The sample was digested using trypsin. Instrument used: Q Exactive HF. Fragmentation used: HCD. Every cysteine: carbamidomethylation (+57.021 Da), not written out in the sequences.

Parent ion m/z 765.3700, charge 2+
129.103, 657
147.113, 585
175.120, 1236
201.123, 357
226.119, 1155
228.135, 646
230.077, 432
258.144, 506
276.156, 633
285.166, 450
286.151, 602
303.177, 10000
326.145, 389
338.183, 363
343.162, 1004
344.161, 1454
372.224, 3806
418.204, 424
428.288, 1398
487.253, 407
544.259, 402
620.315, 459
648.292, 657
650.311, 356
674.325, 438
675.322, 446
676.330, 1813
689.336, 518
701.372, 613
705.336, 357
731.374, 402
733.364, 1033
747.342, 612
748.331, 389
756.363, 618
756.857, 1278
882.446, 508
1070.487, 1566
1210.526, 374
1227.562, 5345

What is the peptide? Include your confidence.
NTQVPARDTEDQR
Conf.: almost certain, 99%

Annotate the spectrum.
175.120 (y1); 228.135 (QV internal); 285.166 (y2-H2O); 286.151 (y2-NH3); 303.177 (y2); 326.145 (b3-H2O); 344.161 (b3); 418.204 (y3); 544.259 (y9 2+); 648.292 (y5); 756.363 (prec-H2O 2+); 756.857 (prec-NH3 2+); 882.446 (b8); 1070.487 (y9-NH3); 1210.526 (b11-NH3); 1227.562 (b11)

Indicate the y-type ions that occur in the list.
y1, y2, y3, y5 and y9.

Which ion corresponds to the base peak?
The peak at m/z 303.177 belongs to y2, i.e. the last 2 residues (QR), charge 1+.

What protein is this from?
Cytochrome b-c1 complex subunit Rieske, mitochondrial (isp-1, O44512, Caenorhabditis elegans), residues 98 to 110.

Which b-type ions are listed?
b3, b8 and b11.